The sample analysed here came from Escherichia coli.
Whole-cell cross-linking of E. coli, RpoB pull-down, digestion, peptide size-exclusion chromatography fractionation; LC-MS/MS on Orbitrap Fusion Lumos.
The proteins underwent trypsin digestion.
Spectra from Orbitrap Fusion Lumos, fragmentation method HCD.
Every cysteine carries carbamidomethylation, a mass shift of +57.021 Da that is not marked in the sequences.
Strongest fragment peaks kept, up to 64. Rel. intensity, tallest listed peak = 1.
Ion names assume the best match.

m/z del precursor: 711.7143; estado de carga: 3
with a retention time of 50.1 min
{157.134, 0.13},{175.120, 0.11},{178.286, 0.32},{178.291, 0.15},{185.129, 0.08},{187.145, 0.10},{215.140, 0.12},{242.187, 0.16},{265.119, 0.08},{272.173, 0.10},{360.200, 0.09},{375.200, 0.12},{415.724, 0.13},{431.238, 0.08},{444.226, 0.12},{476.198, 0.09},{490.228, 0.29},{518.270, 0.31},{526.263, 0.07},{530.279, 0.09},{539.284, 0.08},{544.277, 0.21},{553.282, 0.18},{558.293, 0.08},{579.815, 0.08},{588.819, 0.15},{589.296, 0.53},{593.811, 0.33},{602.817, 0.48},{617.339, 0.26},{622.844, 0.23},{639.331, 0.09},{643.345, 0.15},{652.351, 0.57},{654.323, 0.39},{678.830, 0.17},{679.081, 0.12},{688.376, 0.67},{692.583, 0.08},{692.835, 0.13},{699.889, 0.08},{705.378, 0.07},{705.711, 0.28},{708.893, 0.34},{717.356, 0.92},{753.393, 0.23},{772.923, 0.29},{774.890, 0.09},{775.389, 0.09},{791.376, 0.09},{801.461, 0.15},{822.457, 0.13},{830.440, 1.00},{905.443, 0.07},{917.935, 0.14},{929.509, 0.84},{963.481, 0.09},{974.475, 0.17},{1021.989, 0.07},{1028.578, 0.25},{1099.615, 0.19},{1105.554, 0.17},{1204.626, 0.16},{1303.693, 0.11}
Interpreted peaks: 157.13 [internal IA-CO] | 175.12 [y1] | 185.13 [internal IA] | 265.12 [a2] | 375.20 [y3] | 415.72 [y7++] | 490.23 [y4] | 544.28 [b10-H2O++] | 553.28 [b10++] | 589.30 [y5] | 593.81 [b11-H2O++] | 602.82 [b11++] | 643.35 [b12-H2O++] | 652.35 [b12++] | 699.89 [b13-H2O++] | 705.71 [precursor-H2O+++] | 708.89 [b13++] | 717.36 [y6] | 772.92 [b14++] | 822.46 [b15++] | 830.44 [y7] | 929.51 [y8] | 963.48 [b8] | 1028.58 [y9] | 1099.62 [y10] | 1105.55 [b10] | 1204.63 [b11] | 1303.69 [b12]
Sequence: EYKKGDEIAAVVLQVDAER
Match confidence: 99%
Alternative assignments: none
Error: +4.6 ppm | Bonds covered: 10 of 18 | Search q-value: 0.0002 | Order not shown by the fragments: E1-I8, A17-E18